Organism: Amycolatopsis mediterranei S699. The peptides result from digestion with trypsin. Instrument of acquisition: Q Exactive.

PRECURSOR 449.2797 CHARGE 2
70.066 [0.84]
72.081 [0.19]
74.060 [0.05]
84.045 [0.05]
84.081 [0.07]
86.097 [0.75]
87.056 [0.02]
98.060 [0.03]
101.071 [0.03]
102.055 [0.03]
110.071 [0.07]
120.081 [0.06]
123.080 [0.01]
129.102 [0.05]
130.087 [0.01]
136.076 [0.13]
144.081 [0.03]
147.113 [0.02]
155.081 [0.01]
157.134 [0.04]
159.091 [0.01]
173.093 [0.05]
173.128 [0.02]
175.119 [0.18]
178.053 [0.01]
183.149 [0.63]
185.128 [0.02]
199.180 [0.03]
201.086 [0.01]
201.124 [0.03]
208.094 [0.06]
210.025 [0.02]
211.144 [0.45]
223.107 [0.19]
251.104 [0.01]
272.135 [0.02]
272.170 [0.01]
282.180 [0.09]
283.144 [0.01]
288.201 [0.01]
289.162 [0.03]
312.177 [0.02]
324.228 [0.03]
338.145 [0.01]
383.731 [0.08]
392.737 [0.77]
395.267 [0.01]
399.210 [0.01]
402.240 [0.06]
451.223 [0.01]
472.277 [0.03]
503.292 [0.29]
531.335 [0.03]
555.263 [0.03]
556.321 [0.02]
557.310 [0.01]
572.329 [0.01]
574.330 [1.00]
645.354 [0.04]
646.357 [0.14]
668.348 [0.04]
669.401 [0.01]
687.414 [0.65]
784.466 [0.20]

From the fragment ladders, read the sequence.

The 2+ precursor at m/z 449.2797 corresponds to a neutral mass of 896.545 Da.

The y series is read from the C-terminus and starts from water plus a proton (19.018):
y1 175.119: +156.101 = R
y2 289.162: +114.043 = N
y4 503.292: +214.130 = possibly L/I + T (order not shown)
y5 574.330: +71.038 = A
y6 687.414: +113.084 = L/I
y7 784.466: +97.052 = P
The last y ion falls 113.09 short of MH+, which corresponds to L/I

Starting from a proton (1.007), the b series reads from the N-terminus:
b2 211.144: +210.137 = possibly L/I + P (order not shown)
b3 324.228: +113.084 = L/I
b4 395.267: +71.039 = A

These steps get as far as LPLA[214.130 Da]NR, leaving the gaps open. Read L as L or I.

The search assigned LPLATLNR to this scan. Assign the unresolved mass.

Gap 214.130 -> TL (214.132)
The whole peptide comes to 896.544 Da, against 896.545 measured.

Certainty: 99%
Peak assignments: y1 at 175.119, y2 at 289.162, y4 at 503.292, y5 at 574.330, y6 at 687.414, y7 at 784.466, y7 2+ at 392.737, b2 at 211.144, b3 at 324.228, b4 at 395.267, y2-NH3 at 272.135, y5-H2O at 556.321, y6-H2O at 669.401, y7-H2O 2+ at 383.731, a2 at 183.149, internal AT-H2O at 155.081, internal LA-CO at 157.134, internal AT at 173.093, internal LA at 185.128, internal PLA at 282.180, immonium P at 70.066, immonium T at 74.060, immonium L/I at 86.097, immonium N at 87.056